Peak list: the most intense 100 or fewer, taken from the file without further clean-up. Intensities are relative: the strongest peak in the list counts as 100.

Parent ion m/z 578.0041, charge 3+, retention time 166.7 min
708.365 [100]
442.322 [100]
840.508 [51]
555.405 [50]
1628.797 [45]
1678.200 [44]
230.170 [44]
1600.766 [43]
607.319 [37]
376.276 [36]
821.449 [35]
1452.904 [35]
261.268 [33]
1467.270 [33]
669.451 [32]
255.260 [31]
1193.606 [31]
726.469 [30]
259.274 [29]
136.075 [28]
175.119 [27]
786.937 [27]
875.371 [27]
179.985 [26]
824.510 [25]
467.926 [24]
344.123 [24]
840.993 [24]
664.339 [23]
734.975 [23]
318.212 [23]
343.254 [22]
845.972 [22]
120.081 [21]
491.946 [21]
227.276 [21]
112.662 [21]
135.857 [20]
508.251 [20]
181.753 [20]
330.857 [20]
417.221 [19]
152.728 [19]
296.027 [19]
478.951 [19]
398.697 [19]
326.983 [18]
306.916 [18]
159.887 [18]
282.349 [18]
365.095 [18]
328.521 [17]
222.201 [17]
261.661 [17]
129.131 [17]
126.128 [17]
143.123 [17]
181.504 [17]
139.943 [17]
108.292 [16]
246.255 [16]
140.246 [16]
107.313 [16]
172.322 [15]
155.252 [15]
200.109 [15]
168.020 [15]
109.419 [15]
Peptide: (+229.16)-LVINGNAITVFGER (confident, 99%)
PTMs: a TMT 6/10/11-plex tag on the N-terminus
Chemical formula: C75[13C]4H131N20[15N]O22
Bond coverage: 11 of 13
Stretches of unproven order: F11-E13
Labelled peaks: 708.365 (y6), 442.322 (b2), 840.508 (b6), 555.405 (b3), 230.170 (whole tag), 607.319 (y5), 821.449 (y7), 669.451 (b4), 726.469 (b5), 175.119 (y1), 343.254 (b1), 120.081 (F immonium), 508.251 (y4), 129.131 (reporter ion), 126.128 (reporter ion)

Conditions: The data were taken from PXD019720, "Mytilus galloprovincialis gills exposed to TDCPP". The sample is from Mytilus galloprovincialis. Experimental condition: run type: fraction series; material: gills; mixed conditions: control, solvent control (acetone) and TDCPP 10 µg/L at 7 and 28 days; extract: high pH reversed-phase peptide fraction; fraction: fraction 7. Enzyme used for proteolysis: trypsin. Spectra were acquired on LTQ Orbitrap Elite.